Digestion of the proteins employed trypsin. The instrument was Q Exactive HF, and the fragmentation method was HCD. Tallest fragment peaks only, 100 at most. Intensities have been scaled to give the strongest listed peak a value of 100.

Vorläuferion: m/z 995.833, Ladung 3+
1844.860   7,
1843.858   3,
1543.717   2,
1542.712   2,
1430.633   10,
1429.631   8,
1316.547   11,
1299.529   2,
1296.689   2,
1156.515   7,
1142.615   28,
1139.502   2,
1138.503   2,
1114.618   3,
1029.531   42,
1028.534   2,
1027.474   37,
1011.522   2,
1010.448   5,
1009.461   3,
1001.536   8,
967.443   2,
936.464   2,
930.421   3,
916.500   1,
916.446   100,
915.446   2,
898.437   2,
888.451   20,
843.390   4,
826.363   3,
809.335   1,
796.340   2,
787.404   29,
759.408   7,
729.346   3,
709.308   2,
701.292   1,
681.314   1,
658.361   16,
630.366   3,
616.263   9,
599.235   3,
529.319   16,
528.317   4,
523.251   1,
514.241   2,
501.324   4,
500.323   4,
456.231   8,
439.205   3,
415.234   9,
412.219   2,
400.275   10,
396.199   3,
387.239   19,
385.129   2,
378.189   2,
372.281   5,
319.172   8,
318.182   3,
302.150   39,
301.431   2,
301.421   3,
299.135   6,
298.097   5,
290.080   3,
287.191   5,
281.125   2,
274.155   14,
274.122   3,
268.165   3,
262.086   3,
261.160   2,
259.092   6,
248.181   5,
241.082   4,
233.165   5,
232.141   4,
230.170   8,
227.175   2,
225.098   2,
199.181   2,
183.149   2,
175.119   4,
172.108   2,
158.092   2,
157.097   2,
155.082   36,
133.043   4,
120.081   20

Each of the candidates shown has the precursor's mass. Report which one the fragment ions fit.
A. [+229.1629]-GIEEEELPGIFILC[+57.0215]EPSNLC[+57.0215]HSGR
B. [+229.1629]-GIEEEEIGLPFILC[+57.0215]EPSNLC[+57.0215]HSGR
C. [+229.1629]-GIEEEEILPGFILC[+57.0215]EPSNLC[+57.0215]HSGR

Choose C, [+229.1629]-GIEEEEILPGFILC[+57.0215]EPSNLC[+57.0215]HSGR.

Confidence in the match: confident, 99%
Fragment matches: 120.08 imm F | 133.04 imm C(cam) | 155.08 PG internal | 158.09 y1-17 | 175.12 y1 | 199.18 IL-28 internal | 225.10 HS internal | 227.18 IL internal | 230.17 whole tag | 232.14 y2 | 233.17 FI-28 internal | 241.08 EE-18 internal | 259.09 EE internal | 261.16 FI internal | 262.09 C[+57.0215]E-28 internal | 268.17 LPG internal | 274.12 LC[+57.0215] internal | 281.13 PSN-18 internal | 287.19 b1 | 290.08 C[+57.0215]E internal | 298.10 C[+57.0215]H internal | 299.14 PSN internal | 302.15 y3-17 | 318.18 GFI internal | 319.17 y3 | 372.28 a2 | 385.13 C[+57.0215]HS internal | 400.28 b2 | 412.22 PSNL internal | 415.23 LPGF internal | 439.21 y4-17 | 456.23 y4 | 501.32 a3 | 514.24 y9^2 | 528.32 PGFIL internal | 529.32 b3 | 599.24 y5-17 | 616.26 y5 | 630.37 a4 | 658.36 b4 | 709.31 PSNLC[+57.0215]H internal | 729.35 y6 | 759.41 a5 | 787.40 b5 | 826.36 y7-17 | 843.39 y7 | 888.45 a6 | 898.44 b6-18 | 916.45 b6 | 930.42 y8 | 1001.54 a7 | 1009.46 y9-18 | 1010.45 y9-17 | 1011.52 b7-18 | 1027.47 y9 | 1029.53 b7 | 1114.62 a8 | 1138.50 y10-18 | 1139.50 y10-18 M+1 | 1142.62 b8 | 1156.52 y10 | 1296.69 b10 | 1299.53 y11-17 | 1316.55 y11 | 1429.63 y12 | 1430.63 y12 M+1 | 1542.71 y13 | 1543.72 y13 M+1 | 1843.86 y16